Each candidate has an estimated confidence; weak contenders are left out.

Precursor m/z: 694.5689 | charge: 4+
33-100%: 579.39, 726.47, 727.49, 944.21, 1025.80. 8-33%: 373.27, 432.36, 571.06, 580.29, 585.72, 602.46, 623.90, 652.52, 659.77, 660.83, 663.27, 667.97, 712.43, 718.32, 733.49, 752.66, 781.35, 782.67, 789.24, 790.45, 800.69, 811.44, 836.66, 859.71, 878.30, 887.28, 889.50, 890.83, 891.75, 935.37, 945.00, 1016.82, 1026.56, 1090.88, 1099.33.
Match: WKDC[Carbamidomethyl]C[Carbamidomethyl]TIVDHIN[Deamidated]GATNYFFSPTK 70%
Ion assignments:
944.21 b16++
726.47 y6
579.39 y5
1025.80 b17++
727.49 y6 M+1
836.66 b14++
887.28 b15++
580.29 y5 M+1
889.50 y7
432.36 y4
1099.33 b18++

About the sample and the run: Sample: Homo sapiens. The sample: strain: MDA-MB-231; material: cells; extract: avidin pulldown of biotinylated proteins. Protease: trypsin. Source instrument: LTQ Orbitrap Velos. The fragment scans are low resolution (about ±0.5 m/z).